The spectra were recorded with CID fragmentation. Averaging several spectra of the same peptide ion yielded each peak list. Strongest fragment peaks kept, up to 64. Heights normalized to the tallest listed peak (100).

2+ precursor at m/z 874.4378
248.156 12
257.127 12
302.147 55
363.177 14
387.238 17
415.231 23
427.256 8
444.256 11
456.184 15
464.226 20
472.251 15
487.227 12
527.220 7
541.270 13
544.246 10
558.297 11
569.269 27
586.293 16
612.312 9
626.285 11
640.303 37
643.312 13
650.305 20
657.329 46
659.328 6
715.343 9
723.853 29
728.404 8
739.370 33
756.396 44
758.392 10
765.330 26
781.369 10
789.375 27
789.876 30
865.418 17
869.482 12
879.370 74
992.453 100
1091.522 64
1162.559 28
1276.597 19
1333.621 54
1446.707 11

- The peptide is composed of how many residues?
  Length: 16 residues.

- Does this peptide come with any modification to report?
  No, none.

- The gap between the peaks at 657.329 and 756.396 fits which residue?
  It works out to 99.067, which fits valine (V) (residue mass 99.068).

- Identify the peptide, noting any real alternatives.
  GIMIGNAVINDWTDTK
Certainty: 0.99
Competing matches: none

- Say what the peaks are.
  y2 = 248.156, y4 = 464.226, y5 = 650.305, y6 = 765.330, y7 = 879.370, y8 = 992.453, y9 = 1091.522, y10 = 1162.559, y11 = 1276.597, y12 = 1333.621, y13 = 1446.707, y13++ = 723.853, y14++ = 789.375, b3 = 302.147, b4 = 415.231, b5 = 472.251, b6 = 586.293, b7 = 657.329, b8 = 756.396, b9 = 869.482, y13-NH3++ = 715.343, b6-NH3 = 569.269, b7-NH3 = 640.303, b8-NH3 = 739.370, a4 = 387.238, a5 = 444.256, a6 = 558.297, a8 = 728.404, p-H2O++ = 865.418, y14++ iso1 = 789.876